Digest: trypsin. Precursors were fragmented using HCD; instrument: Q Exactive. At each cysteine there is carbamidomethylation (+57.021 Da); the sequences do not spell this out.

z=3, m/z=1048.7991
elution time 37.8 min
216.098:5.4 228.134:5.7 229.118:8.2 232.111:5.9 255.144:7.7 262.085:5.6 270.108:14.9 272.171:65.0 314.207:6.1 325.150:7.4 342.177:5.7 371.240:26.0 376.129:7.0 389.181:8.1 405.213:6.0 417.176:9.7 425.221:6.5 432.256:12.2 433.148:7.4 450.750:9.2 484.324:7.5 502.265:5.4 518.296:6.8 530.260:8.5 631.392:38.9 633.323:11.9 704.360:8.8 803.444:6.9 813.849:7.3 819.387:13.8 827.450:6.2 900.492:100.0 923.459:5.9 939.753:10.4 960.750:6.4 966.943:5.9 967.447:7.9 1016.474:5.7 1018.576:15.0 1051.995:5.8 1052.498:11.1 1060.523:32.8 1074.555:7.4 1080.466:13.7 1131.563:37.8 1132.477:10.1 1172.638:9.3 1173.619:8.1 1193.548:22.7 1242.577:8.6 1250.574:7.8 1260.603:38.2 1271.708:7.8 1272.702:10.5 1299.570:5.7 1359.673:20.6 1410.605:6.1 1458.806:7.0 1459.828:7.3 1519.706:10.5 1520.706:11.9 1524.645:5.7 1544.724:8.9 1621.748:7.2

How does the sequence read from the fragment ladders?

In neutral form, the 3+ precursor at m/z 1048.7991 has a mass of 3143.375 Da.

y series, C-terminal end first, starting from the mass of water plus a proton (19.018):
y2 272.171: +253.153 = maybe P + R; order not shown
y3 371.240: +99.069 = V
y4 484.324: +113.084 = L/I
y5 631.392: +147.068 = F
y7 803.444: +172.052 = maybe D + G; order not shown
y8 900.492: +97.048 = P
y9 1060.523: +160.031 = C(+57.02)
y10 1131.563: +71.040 = A
y11 1260.603: +129.040 = E
y12 1359.673: +99.070 = V
y13 1519.706: +160.033 = C(+57.02)
The whole peptide (MH+) lies 1624.68 above the last y ion, matching a gap of unknown composition

b ions read from the N-terminal end; the starting point is a proton (1.007):
b? 405.213: +404.206 = a gap of unknown composition
b? 518.296: +113.083 = L/I
b? 633.323: +115.027 = D
b? 704.360: +71.037 = A
b? 819.387: +115.027 = D
b? 1080.466: +261.079 = maybe C(+57.02) + T, or M(+15.99) + N; order not shown
b? 1193.548: +113.082 = L/I
b? 1250.574: +57.026 = G
b? 1410.605: +160.031 = C(+57.02)
b? 1524.645: +114.040 = N

Joining the ladders at b 1524.645 and y 1519.706: 101.04 = T

From these steps alone: {404.206}LDAD{261.079}LGCNTCVEACP{172.052}FLV{253.153}. Read L as L or I.

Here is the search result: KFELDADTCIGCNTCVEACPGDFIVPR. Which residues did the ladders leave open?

KFE accounts for the 404.206 gap (calc. 404.206).
TC[Carbamidomethyl] accounts for the 261.079 gap (calc. 261.078).
GD accounts for the 172.052 gap (calc. 172.048).
PR accounts for the 253.153 gap (calc. 253.154).
Whole peptide: calculated 3143.382 Da, measured 3143.375.

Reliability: very high, 99%
Fragment ions: y8+ 900.492, y2+ 272.171, y5+ 631.392, y11+ 1260.603, y10+ 1131.563, y9+ 1060.523, y3+ 371.240, b10+ 1193.548, y12+ 1359.673, PGD internal 270.108, b7+ 819.387, b9+ 1080.466, b5+ 633.323, y13+ 13C 1520.706, y13+ 1519.706, PGDF internal 417.176, y8++ 450.750, b6+ 704.360, PGDFI internal 530.260, LD internal 229.118, b11+ 1250.574, y2-NH3+ 255.144, y4+ 484.324, GCNT internal 433.148, CNT internal 376.129, y7+ 803.444, b4+ 518.296, b12+ 1410.605, b3+ 405.213, b13+ 1524.645, TC internal 262.085, NT internal 216.098